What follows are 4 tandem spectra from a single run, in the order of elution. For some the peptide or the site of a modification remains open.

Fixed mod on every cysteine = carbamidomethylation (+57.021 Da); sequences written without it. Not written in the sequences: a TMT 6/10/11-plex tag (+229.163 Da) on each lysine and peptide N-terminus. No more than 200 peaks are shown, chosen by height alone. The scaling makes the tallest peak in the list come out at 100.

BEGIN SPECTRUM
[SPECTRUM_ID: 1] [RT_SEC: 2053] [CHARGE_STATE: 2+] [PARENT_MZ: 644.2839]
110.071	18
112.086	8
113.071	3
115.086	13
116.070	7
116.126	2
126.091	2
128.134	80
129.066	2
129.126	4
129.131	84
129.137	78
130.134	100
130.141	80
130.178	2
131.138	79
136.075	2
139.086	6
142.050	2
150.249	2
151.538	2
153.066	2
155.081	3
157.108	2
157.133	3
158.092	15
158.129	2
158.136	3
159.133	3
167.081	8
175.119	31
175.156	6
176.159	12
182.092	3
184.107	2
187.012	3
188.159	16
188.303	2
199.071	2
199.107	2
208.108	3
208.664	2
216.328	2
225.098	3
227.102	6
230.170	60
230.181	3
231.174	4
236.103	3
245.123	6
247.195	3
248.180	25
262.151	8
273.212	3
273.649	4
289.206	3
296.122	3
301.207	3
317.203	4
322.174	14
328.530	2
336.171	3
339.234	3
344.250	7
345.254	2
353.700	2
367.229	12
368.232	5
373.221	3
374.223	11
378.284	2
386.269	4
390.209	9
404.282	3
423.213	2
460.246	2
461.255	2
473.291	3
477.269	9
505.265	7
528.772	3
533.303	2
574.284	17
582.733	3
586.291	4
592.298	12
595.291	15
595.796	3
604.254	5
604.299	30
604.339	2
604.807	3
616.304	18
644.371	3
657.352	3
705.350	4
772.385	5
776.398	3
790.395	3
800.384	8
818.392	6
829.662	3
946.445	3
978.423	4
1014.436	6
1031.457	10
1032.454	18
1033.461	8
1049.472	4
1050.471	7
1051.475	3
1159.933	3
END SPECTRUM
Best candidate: SGMS[Phospho]PEQSR
P(correct): 99%
Other possibilities: none found
Chemical formula: C45[13C]4H84N14[15N]O21PS; Precursor error: +0.3 ppm; Backbone bonds with an ion: 7 of 8; Species: Homo sapiens
Identified fragments:
imm. R-NH3: 112.086
reporter ion: 128.134
reporter ion: 129.126
reporter ion: 129.131
reporter ion: 129.137
reporter ion: 130.134
reporter ion: 130.141
reporter ion: 131.138
y_1-H2O: 157.108
y_1-NH3: 158.092
y_1: 175.119
tag ion: 230.170
tag ion iso1: 231.174
y_2-NH3: 245.123
y_2: 262.151
a_1: 289.206
b_1: 317.203
b_2: 374.223
y_3: 390.209
a_3: 477.269
b_3: 505.265
b_4-H3PO4: 574.284
precursor-H3PO4++: 595.291
precursor-H3PO4++ iso1: 595.796
y_5: 616.304
b_6-H3PO4: 800.384

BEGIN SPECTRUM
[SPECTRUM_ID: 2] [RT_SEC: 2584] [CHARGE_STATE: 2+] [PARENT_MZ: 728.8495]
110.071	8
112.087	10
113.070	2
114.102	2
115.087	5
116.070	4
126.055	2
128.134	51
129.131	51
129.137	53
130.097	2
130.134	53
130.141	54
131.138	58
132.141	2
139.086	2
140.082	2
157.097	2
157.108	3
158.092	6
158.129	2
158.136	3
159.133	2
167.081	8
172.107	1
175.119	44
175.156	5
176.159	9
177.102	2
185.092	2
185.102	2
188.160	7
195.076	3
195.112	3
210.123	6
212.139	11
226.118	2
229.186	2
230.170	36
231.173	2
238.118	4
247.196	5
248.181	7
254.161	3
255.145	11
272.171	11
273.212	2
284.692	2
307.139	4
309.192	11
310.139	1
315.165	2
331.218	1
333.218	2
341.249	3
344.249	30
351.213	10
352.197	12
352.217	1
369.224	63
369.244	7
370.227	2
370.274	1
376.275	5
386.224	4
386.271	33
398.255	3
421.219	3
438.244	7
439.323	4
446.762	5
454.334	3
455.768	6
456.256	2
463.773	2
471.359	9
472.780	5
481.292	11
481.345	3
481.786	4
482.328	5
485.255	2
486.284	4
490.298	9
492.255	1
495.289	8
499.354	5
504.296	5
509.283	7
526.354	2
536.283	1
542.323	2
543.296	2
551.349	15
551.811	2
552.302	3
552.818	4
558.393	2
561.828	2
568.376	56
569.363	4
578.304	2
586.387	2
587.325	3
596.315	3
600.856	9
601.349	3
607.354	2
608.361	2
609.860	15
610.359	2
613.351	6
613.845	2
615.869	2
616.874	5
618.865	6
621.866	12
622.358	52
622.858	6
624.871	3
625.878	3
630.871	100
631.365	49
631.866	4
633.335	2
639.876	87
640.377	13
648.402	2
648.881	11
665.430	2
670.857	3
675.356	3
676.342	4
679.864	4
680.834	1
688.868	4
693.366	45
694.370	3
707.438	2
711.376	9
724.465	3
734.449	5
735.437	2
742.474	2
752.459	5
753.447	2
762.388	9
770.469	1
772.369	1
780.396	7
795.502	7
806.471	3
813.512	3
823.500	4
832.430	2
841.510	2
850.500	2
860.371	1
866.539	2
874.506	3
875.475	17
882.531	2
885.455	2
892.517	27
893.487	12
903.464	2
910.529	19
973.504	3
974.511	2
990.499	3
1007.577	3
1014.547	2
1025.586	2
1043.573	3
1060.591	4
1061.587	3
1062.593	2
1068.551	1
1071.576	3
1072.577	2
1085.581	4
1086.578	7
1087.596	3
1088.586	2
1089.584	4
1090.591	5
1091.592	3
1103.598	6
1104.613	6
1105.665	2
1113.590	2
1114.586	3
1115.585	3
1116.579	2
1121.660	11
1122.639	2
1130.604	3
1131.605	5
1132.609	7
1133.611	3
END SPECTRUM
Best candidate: RLS[Phospho]PSAS[Phospho]PPR
P(correct): 99%
Other possibilities: none found
Chemical formula: C53[13C]4H100N17[15N]O22P2; Precursor error: +0.4 ppm; Backbone bonds with an ion: 5 of 9; Species: Homo sapiens
Identified fragments:
imm. R-NH3: 112.087
reporter ion: 128.134
reporter ion: 129.131
reporter ion: 129.137
reporter ion: 130.134
reporter ion: 130.141
reporter ion: 131.138
reporter ion iso1: 132.141
y_1-H2O: 157.108
y_1-NH3: 158.092
y_1: 175.119
tag ion: 230.170
tag ion iso1: 231.173
y_2-H2O: 254.161
y_2-NH3: 255.145
y_2: 272.171
y_3-H2O: 351.213
y_3-NH3: 352.197
y_3-H2O iso1: 352.217
y_3: 369.224
y_3 iso1: 370.227
b_1: 386.271
y_4-H3PO4: 438.244
a_2: 471.359
b_2-H2O: 481.345
b_2-NH3: 482.328
b_2: 499.354
y_5-H3PO4: 509.283
b_3-H3PO4: 568.376
y_6-H3PO4: 596.315
b_4-H3PO4: 665.430
precursor-H3PO4++: 679.864
y_7-H3PO4: 693.366
y_7-H3PO4 iso1: 694.370
b_5-H3PO4: 752.459
b_6-H3PO4: 823.500
b_5-H2O: 832.430
y_8-H3PO4: 860.371
b_6-H2O: 903.464
b_7-H3PO4: 990.499

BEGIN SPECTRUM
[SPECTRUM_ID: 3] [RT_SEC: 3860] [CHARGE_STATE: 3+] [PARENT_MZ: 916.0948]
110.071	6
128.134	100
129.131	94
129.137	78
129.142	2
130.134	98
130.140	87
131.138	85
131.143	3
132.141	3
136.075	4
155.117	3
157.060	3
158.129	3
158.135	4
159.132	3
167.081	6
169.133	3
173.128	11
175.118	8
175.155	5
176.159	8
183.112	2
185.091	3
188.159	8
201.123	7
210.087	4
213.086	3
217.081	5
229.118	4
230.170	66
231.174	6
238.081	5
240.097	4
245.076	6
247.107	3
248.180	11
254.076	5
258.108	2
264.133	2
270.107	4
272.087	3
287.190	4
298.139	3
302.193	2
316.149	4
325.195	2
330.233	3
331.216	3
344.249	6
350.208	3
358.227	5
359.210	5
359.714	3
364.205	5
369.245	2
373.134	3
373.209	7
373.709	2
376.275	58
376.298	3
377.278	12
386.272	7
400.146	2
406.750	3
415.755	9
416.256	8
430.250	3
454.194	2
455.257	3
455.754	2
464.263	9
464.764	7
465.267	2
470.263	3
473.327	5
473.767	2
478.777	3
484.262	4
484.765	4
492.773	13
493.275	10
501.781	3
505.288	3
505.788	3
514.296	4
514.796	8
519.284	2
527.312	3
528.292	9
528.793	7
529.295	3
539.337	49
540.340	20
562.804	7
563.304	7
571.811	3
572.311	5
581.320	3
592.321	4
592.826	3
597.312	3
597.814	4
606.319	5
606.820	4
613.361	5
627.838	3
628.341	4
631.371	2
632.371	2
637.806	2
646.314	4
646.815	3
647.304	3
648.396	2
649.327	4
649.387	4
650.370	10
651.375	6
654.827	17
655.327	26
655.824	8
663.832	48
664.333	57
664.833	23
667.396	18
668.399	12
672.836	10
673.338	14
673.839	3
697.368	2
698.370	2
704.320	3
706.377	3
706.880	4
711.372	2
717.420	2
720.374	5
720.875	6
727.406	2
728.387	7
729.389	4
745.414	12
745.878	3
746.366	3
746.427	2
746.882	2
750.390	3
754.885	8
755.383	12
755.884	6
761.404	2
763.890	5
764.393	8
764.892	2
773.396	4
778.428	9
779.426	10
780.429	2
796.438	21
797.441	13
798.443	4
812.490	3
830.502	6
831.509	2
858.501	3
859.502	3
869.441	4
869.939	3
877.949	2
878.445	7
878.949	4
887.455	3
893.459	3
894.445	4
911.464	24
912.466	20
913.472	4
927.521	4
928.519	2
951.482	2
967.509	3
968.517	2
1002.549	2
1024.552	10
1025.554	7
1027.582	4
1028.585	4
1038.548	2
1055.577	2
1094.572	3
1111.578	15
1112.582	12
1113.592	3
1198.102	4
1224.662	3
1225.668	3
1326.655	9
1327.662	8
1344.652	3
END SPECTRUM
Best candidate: RTGSNIS[Phospho]GASS[Phospho]DISLDEQYK
P(correct): 50%
Other possibilities: RTGSNIS[Phospho]GAS[Phospho]SDISLDEQYK, probability 40%; RTGSNIS[Phospho]GASSDIS[Phospho]LDEQYK, probability 5%
The fragments leave the site open.
Species: Homo sapiens
Identified fragments, assuming the first:
reporter ion: 128.134
reporter ion: 129.131
reporter ion: 129.137
reporter ion: 129.142
reporter ion: 130.134
reporter ion: 130.140
reporter ion: 131.138
reporter ion: 131.143
reporter ion iso1: 132.141
imm. Y: 136.075
tag ion: 230.170
tag ion iso1: 231.174
internal DIS-H2O: 298.139
internal DIS: 316.149
b_5-H2O++: 364.205
internal DEQ: 373.134
b_5++: 373.209
b_5++ iso1: 373.709
y_1: 376.275
y_1 iso1: 377.278
b_1: 386.272
b_7-H3PO4++: 464.263
b_7-H3PO4++ iso1: 464.764
b_7-H3PO4++ iso2: 465.267
b_8-H3PO4++: 492.773
b_8-H3PO4++ iso1: 493.275
b_3-NH3: 527.312
b_9-H3PO4++: 528.292
b_9-H3PO4++ iso1: 528.793
b_9-H3PO4++ iso2: 529.295
y_2: 539.337
y_2 iso1: 540.340
b_10-H3PO4++: 571.811
b_4-H2O: 613.361
b_4: 631.371
y_3-H2O: 649.387
y_3-NH3: 650.370
y_3-NH3 iso1: 651.375
y_3: 667.396
y_3 iso1: 668.399
a_5: 717.420
b_5-H2O: 727.406
b_5-NH3: 728.387
b_5-NH3 iso1: 729.389
b_5: 745.414
y_4-H2O: 778.428
y_4: 796.438
y_4 iso1: 797.441
y_4 iso2: 798.443
a_6: 830.502
a_6 iso1: 831.509
b_6: 858.501
b_6 iso1: 859.502
y_5-H2O: 893.459
y_5-NH3: 894.445
y_5: 911.464
y_5 iso1: 912.466
y_5 iso2: 913.472
b_7-H3PO4: 927.521
b_7-H3PO4 iso1: 928.519
y_6: 1024.552
y_6 iso1: 1025.554
b_9-H3PO4: 1055.577
y_7: 1111.578
y_7 iso1: 1112.582
y_7 iso2: 1113.592
y_8: 1224.662
y_8 iso1: 1225.668

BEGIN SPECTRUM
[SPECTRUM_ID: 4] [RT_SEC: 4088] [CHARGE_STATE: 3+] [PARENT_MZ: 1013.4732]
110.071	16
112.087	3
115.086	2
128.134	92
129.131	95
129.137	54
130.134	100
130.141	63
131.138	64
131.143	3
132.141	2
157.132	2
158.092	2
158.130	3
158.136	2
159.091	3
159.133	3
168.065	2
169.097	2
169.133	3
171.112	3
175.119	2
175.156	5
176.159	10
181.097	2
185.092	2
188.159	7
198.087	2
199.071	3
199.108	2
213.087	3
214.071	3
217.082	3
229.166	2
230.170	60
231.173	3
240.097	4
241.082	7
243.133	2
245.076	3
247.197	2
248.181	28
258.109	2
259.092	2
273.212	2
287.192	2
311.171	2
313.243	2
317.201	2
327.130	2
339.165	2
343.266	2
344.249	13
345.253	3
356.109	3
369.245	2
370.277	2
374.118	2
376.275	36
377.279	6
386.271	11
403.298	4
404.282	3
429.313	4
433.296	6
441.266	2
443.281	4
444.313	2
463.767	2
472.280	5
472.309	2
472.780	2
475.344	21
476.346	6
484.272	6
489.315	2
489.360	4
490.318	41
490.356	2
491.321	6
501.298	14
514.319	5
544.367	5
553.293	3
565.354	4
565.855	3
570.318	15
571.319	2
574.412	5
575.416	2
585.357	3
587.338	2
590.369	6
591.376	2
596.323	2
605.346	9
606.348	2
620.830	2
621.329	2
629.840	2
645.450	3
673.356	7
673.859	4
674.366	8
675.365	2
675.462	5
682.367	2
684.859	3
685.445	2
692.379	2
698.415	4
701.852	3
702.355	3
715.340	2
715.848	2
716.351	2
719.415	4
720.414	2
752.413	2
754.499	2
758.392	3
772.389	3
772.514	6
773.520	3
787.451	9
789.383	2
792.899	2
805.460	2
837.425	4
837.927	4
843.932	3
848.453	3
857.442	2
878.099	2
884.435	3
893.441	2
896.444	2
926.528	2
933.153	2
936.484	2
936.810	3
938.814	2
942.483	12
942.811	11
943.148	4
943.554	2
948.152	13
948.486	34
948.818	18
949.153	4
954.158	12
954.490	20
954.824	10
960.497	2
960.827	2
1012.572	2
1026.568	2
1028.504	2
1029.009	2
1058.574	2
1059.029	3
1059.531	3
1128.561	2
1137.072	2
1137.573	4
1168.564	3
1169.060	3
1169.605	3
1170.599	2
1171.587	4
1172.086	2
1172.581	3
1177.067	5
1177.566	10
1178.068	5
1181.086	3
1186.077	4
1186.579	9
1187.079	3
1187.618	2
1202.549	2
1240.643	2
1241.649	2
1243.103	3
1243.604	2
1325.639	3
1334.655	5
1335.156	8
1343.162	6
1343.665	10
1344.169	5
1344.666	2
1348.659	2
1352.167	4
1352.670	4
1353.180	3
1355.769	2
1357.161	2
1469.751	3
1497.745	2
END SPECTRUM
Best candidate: RDS[Phospho]GVGSGLEAQESWERLS[Phospho]DGGK
P(correct): 90%
Other possibilities: RDSGVGS[Phospho]GLEAQESWERLS[Phospho]DGGK, probability 5%
The fragments leave the site open.
Chemical formula: C115[13C]8H200N34[15N]2O49P2; Precursor error: +0.9 ppm; Backbone bonds with an ion: 6 of 22; Species: Homo sapiens
Identified fragments, assuming the first:
imm. R-NH3: 112.087
reporter ion: 128.134
reporter ion: 129.131
reporter ion: 129.137
reporter ion: 130.134
reporter ion: 130.141
reporter ion: 131.138
reporter ion: 131.143
reporter ion iso1: 132.141
imm. W: 159.091
tag ion: 230.170
tag ion iso1: 231.173
y_1: 376.275
y_1 iso1: 377.279
b_1: 386.271
y_2: 433.296
y_7-H3PO4++: 472.280
y_3-H2O: 472.309
y_7-H3PO4++ iso1: 472.780
b_2-NH3: 484.272
y_3: 490.318
y_3 iso1: 491.321
b_2: 501.298
b_3-H3PO4: 570.318
b_3-H3PO4 iso1: 571.319
y_4-H2O: 587.338
y_4: 605.346
y_4 iso1: 606.348
b_11-H3PO4++: 620.830
b_11-H3PO4++ iso1: 621.329
y_9-H3PO4++: 629.840
y_10-H3PO4++: 673.356
y_10-H3PO4++ iso1: 673.859
y_5-H3PO4: 674.366
y_5-H3PO4 iso1: 675.365
b_12-H3PO4++: 684.859
y_6-H3PO4: 787.451
b_14-H3PO4++: 792.899
y_13-H3PO4++: 837.425
y_13-H3PO4++ iso1: 837.927
y_7-H3PO4: 943.554
b_17-H3PO4++: 1028.504
b_17-H3PO4++ iso1: 1029.009
y_18-H3PO4++: 1059.029
y_18-H3PO4++ iso1: 1059.531
y_20-H3PO4++: 1137.072
y_20-H3PO4++ iso1: 1137.573
b_10-H3PO4: 1169.605
b_10-H3PO4 iso1: 1170.599
b_11-H3PO4: 1240.643
b_11-H3PO4 iso1: 1241.649
b_13-H3PO4: 1497.745

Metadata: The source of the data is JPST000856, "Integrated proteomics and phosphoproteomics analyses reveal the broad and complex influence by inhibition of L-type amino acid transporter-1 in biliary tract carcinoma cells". Sampled organism(s): Homo sapiens. Four biliary tract cancer cell lines were treated with the LAT1-specific inhibitor JPH203 to examine changes in protein expression and phosphorylation signalling. Treated and control samples of each cell line were labelled with tandem mass tags and analysed as whole proteome and as IMAC-enriched phosphoproteome, each labelled set split into several fractions. Conditions of this sample: strain: KKU-213; material: biliary tract cancer cells; extract: IMAC phosphopeptide enrichment. The protease used was trypsin. For these measurements the instrument was Q Exactive.